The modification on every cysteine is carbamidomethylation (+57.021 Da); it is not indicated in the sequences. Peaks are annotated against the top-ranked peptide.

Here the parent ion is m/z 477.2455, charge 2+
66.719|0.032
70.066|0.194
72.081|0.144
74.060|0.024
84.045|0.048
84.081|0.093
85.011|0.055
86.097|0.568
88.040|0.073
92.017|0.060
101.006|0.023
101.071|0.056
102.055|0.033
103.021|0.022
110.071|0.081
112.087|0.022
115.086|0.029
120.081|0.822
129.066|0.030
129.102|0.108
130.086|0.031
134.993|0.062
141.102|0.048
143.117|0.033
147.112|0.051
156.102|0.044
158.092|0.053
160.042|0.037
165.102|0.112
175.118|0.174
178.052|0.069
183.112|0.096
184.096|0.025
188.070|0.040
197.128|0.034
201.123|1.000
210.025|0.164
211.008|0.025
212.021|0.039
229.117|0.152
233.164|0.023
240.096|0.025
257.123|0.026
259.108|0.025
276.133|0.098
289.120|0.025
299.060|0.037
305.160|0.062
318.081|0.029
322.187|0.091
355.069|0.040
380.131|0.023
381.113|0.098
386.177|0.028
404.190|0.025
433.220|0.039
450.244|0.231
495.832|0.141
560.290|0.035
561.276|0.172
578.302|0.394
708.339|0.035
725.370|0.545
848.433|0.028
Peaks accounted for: a(2) (201.12), immonium F (120.08), immonium L/I (86.10), y(5) (725.37), y(4) (578.30), y(3) (450.24), y(1) (175.12), y(4)-NH3 (561.28), b(2) (229.12), internal-FQ (276.13), y(2) (322.19), a(1) (88.04), y(2)-NH3 (305.16), immonium Q (101.07), y(1)-NH3 (158.09), immonium Q-NH3 (84.05), y(3)-NH3 (433.22), y(5)-NH3 (708.34), y(4)-H2O (560.29), internal-QQ (257.12), internal-FQQ (404.19), immonium R-NH3 (112.09)
First choice: DLFQQFR
Posterior probability: 99%
Mods: none; Formula: C44H64N12O12; Precursor error: -0.2 ppm; Bond coverage: 5 of 6; Specificity: one end was not made by the enzyme; Order not shown by the fragments: D1-L2

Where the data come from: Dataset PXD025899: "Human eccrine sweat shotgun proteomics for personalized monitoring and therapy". The sample was taken from Homo sapiens. Recorded for this sample: material: eccrine sweat; clinical group: healthy. The protein sample was treated with trypsin for digestion. These spectra were measured on Q Exactive Plus. Note that fragments of known charge are reported as if singly charged.